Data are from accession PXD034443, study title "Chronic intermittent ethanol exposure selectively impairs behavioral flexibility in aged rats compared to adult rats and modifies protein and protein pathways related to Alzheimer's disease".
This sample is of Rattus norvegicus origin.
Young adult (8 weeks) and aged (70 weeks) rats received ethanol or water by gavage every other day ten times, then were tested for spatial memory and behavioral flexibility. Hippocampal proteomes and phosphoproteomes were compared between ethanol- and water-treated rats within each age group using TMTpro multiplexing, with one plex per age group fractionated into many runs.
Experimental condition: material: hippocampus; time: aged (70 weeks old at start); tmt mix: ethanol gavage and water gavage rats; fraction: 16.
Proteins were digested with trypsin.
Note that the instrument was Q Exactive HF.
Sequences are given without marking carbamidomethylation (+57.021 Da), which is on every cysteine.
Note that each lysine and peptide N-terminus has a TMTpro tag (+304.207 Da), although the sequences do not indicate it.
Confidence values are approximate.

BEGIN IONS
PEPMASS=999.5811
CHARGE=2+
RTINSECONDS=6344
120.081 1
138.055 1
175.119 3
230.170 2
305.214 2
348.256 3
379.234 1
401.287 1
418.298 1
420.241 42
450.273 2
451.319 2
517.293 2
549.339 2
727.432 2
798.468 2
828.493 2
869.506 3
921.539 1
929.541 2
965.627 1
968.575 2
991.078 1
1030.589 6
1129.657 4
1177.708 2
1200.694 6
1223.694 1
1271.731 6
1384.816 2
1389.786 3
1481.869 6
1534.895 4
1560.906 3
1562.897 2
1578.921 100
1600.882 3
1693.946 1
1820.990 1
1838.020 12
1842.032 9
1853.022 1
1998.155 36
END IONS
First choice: DPPLAAVTTAVQELLR, probability 0.99
Modified residues: only the fixed ones | Monoisotopic mass: 1997.1482 Da | Mass error: -0.3 ppm | Backbone bonds with an ion: 11 of 15 | Neutral mass: 1997.148 Da | Stretches of unproven order: A10-E13
Peak identities: {"175.12": "y1+", "305.21": "cleaved tag", "379.23": "internal-PPLA", "401.29": "y3+", "420.24": "b1+", "450.27": "internal-PPLAA", "517.29": "b2+", "549.34": "internal-PPLAAV", "727.43": "b4+", "798.47": "b5+", "828.49": "y7+", "869.51": "b6+", "929.54": "y8+", "968.58": "b7+", "1030.59": "y9+", "1129.66": "y10+", "1200.69": "y11+", "1223.69": "b10-H2O+", "1271.73": "y12+", "1384.82": "y13+", "1481.87": "y14+", "1560.91": "y15-H2O+", "1578.92": "y15+", "1693.95": "b14-NH3+", "1998.16": "prec+"}